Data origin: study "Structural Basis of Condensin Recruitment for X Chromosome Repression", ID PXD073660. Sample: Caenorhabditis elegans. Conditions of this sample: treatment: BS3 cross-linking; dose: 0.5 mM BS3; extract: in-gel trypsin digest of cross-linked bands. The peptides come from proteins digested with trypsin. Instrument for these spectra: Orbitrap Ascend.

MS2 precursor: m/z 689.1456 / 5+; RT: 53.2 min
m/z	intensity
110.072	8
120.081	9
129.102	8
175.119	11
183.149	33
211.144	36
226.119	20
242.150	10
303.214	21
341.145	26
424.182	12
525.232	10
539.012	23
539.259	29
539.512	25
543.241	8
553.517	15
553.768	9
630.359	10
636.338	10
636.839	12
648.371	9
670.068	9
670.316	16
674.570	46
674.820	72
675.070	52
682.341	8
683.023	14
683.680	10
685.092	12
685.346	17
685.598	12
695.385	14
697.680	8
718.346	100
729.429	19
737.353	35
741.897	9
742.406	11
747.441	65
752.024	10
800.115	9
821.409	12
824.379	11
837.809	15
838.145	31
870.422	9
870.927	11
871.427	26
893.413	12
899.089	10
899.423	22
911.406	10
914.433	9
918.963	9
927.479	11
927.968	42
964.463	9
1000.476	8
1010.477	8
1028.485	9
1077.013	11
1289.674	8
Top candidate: K[Carbamidomethyl]TIFTVPQDTTPGATSNDLHHLVSVM[Oxidation]C[Carbamidomethyl]DKR (confidence 0.15) / [Carbamidomethyl]-KTIFTVPQDTTPGATSNDLHHLVSVM[Oxidation]C[Carbamidomethyl]DKR (confidence 0.10)
The doubt is over which residue is modified.
What each peak is (first sequence): Imm-H at 110.072, Imm-F at 120.081, y1 at 175.119, int(PGA) at 226.119, y2 at 303.214, int(PQD) at 341.145, int(PQDTT) at 543.241, y9-NH3^2 at 553.768, b5-H2O at 630.359, b11-H2O^2 at 636.338, b11-H2O^2 M+1 at 636.839, b5 at 648.371, y19^3 at 718.346, b6-H2O at 729.429, b6 at 747.441, y20^3 at 752.024, y6 at 824.379, y14^2 at 870.422, y14^2 M+1 at 870.927, y24^3 at 899.089, y24^3 M+1 at 899.423, y7 at 911.406, y16^2 at 964.463, y8 at 1010.477, y18^2 at 1028.485, y19^2 at 1077.013, b11 at 1289.674